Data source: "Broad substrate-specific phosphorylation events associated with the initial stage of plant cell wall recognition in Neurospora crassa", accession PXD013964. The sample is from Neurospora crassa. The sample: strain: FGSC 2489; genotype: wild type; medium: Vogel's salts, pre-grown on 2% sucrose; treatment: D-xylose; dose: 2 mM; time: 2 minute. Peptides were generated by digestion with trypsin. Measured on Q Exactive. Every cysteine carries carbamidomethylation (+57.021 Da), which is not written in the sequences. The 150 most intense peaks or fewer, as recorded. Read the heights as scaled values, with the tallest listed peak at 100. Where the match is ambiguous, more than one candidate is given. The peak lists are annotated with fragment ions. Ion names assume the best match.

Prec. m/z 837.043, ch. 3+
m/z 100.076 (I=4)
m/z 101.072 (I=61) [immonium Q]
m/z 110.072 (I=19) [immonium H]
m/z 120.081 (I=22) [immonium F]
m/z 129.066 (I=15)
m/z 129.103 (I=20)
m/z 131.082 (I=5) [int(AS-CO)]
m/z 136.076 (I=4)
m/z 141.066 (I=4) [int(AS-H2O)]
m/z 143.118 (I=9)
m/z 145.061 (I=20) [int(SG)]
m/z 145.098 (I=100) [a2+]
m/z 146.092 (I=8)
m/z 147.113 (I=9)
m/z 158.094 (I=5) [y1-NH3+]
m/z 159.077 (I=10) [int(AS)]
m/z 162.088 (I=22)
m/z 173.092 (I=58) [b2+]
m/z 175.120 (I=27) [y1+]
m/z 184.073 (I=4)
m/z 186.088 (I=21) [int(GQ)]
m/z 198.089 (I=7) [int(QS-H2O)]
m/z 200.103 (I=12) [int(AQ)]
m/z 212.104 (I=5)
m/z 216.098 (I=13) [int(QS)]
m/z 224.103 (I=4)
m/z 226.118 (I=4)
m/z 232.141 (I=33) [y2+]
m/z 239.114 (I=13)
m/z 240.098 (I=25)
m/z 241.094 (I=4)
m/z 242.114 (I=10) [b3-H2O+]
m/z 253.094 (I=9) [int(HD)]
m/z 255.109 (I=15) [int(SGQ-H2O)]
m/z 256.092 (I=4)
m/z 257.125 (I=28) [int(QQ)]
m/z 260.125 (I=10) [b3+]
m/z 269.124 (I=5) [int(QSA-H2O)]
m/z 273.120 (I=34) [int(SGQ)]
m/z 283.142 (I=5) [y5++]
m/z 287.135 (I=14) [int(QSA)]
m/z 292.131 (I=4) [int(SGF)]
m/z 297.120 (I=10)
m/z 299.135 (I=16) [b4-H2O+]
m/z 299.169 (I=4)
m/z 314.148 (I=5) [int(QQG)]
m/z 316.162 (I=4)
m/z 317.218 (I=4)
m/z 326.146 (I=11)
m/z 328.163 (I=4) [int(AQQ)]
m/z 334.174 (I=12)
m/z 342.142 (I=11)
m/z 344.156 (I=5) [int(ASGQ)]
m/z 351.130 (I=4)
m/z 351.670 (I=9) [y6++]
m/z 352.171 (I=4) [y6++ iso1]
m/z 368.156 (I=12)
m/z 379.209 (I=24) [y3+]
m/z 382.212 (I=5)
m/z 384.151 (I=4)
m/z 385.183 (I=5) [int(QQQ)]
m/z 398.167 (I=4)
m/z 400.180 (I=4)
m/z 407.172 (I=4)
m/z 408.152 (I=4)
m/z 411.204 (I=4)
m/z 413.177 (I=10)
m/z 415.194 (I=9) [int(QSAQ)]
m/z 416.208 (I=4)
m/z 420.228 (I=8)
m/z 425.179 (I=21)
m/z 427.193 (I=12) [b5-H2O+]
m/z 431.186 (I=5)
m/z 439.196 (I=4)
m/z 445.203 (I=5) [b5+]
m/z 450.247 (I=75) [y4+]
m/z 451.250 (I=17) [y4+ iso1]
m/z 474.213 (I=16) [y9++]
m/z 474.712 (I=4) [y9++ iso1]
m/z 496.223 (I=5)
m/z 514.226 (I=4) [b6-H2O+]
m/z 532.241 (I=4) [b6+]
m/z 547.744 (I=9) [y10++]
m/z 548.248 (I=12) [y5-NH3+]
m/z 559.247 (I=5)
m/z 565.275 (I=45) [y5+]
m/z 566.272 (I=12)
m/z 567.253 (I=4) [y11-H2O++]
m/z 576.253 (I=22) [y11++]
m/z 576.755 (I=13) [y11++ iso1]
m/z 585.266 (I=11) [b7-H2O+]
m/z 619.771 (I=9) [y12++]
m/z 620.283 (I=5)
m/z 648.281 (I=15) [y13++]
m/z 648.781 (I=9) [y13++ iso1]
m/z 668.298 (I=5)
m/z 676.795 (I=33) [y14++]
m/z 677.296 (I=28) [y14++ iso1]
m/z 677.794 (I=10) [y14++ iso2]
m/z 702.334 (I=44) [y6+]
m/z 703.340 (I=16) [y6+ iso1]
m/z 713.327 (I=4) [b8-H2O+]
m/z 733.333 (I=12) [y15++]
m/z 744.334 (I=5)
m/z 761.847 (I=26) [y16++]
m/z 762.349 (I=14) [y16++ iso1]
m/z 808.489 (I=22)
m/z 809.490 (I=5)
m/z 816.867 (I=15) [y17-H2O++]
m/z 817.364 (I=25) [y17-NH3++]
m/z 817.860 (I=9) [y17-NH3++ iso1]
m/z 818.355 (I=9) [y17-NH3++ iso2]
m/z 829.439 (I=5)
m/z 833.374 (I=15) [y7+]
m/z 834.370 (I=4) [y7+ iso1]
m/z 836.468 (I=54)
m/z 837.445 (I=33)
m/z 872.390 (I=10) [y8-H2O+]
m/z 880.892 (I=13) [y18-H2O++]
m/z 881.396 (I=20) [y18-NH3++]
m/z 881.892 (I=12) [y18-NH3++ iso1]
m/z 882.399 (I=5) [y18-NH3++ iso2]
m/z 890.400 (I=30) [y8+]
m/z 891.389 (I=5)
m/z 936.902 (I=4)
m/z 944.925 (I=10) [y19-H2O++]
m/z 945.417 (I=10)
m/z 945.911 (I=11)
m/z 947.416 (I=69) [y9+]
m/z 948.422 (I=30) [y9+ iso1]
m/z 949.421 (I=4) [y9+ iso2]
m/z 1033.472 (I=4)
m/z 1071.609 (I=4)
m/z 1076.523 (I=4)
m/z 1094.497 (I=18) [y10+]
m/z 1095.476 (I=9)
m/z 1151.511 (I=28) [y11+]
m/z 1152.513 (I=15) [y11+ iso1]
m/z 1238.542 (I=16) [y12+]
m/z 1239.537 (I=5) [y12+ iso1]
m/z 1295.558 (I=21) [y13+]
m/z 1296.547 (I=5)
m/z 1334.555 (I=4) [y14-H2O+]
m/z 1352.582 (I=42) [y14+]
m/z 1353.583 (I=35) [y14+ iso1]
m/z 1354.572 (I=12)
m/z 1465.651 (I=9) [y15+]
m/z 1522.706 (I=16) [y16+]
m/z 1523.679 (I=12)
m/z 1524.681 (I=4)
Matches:
#1 TASGQSAQQQGLGGSGFGGMHDAFGR [99%]
Mods: none
Theoretical neutral mass: 2508.1200 Da
Matched intensity: 74%
Species: Neurospora crassa
Order taken from the database: T1-A2, G4-Q5, A7-Q10